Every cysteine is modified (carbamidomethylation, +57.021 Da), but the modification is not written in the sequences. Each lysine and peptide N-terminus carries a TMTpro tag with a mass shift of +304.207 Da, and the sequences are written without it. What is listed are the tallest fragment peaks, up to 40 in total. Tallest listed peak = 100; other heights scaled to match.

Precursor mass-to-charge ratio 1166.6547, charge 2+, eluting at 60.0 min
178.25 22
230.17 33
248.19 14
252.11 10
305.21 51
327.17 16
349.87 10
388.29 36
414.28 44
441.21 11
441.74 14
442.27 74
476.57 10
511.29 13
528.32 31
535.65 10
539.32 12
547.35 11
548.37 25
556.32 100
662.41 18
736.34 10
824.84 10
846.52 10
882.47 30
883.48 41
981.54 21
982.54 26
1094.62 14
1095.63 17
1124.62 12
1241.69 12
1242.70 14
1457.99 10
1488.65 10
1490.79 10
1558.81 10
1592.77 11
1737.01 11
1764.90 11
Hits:
  HNPTGAVLFMGQINKP (99%)
Mods: only the fixed ones
Molecular formula: C93[13C]14H172N24[15N]4O27S
Monoisotopic mass: 2331.3019 Da
Precursor error: -3.0 ppm
Intensity explained: 60%
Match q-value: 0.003
Protein: Glia-derived nexin (SERPINE2, P07093)
Position in protein: 383-398
Taxon: Homo sapiens
Neutral mass: 2331.295 Da
Residues whose order the peaks leave open: P3-A6, M10-I13, K15-P16
Marked peaks: {"556.32": "b2", "442.27": "b1", "305.21": "intact tag", "414.28": "a1", "528.32": "a2", "882.47": "b6", "982.54": "b7 isotope", "548.37": "y2", "981.54": "b7", "662.41": "y3", "1095.63": "b8 isotope", "327.17": "internal PTGA", "1242.70": "b9 isotope", "1094.62": "b8", "539.32": "internal PTGAVL", "1241.69": "b9", "547.35": "internal NK"}

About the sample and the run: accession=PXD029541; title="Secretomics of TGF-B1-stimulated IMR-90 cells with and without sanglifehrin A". The sample was prepared from Homo sapiens. Conditions of this sample: strain: IMR-90; material: lung fibroblast culture supernatant (secretome); method: TMT multiplexed, Orbitrap Fusion Lumos; extract: tryptic peptides. Digestion was done with trypsin.